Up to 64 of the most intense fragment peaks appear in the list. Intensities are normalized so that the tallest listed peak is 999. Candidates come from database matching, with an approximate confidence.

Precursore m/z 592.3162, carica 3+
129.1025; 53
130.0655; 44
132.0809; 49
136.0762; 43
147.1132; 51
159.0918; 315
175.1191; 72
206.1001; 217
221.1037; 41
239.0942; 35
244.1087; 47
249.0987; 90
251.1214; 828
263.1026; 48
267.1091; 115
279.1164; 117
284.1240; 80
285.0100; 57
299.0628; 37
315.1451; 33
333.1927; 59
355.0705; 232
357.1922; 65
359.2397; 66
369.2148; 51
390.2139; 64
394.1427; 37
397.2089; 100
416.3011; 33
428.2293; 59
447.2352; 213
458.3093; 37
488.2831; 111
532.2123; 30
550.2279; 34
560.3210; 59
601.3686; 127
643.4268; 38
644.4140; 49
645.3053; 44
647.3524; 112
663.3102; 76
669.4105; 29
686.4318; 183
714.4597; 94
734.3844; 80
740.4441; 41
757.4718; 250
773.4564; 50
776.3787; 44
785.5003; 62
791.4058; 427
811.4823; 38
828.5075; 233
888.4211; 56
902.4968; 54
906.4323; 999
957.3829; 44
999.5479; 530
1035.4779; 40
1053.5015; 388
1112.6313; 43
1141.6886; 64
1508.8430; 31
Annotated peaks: 175.1191 (y1) | 416.3011 (y3) | 644.4140 (y5) | 773.4564 (y6) | 902.4968 (y7) | 999.5479 (y8) | 1112.6313 (y9) | 1508.8430 (y13) | 267.1091 (b2) | 550.2279 (b5) | 663.3102 (b6) | 249.0987 (b2-H2O) | 532.2123 (b5-H2O) | 645.3053 (b6-H2O)
Putative peptide: EHPADILPEELDKLR
Certainty: 0.99
Modified residues: none
Error: +0.4 ppm
Share of listed intensity explained: 16%

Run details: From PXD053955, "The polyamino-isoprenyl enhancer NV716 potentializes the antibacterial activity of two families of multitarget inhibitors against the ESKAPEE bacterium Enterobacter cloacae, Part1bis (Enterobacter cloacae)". The sample under study is from Enterobacter cloacae. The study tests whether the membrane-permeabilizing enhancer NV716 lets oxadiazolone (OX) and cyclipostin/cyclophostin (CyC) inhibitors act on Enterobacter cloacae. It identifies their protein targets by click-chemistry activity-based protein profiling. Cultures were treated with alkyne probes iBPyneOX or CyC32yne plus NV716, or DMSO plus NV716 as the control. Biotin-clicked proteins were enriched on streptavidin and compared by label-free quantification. Enzymatic digestion was performed using trypsin. Note that the instrument was Q Exactive Plus. Fragment m/z values are singly charged equivalents where a charge could be assigned, and as recorded otherwise.